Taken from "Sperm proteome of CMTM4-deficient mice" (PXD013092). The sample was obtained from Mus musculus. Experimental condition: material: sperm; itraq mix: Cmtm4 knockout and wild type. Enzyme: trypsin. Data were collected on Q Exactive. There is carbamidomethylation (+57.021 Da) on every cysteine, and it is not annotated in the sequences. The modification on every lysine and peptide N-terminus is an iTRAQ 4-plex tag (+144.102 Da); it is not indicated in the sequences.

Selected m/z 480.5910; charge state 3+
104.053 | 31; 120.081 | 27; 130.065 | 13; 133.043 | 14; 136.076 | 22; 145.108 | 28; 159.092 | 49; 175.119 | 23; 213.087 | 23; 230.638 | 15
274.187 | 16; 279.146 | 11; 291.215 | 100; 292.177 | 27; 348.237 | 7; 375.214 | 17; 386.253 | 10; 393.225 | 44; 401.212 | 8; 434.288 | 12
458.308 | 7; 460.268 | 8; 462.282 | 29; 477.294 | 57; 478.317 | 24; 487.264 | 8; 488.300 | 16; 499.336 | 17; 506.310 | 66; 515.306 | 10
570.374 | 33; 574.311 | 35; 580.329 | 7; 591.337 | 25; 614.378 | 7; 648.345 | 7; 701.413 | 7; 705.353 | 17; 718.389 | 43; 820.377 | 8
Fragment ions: y1 (291.22) | y2 (477.29) | y3 (591.34) | b1 (292.18) | b2 (393.23) | b3 (506.31) | b5 (718.39) | y1-NH3 (274.19) | y2-NH3 (460.27) | y2-NH3++ (230.64) | y3-NH3 (574.31) | y4-NH3 (705.35) | y5-NH3 (820.38) | b2-H2O (375.21) | b3-H2O (488.30) | a3 (478.32) | int(PD) (213.09) | Imm-M (104.05) | Imm-F (120.08) | Imm-W (159.09) | intact tag (145.11)
Peptide matches: {"FTLPDMNWK": "secure"}
Modifications: only the fixed ones | Calculated mass: 1438.7522 Da | Matched intensity: 73% | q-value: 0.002 | Precursor neutral mass: 1438.751 Da | Stretches of unproven order: P4-D5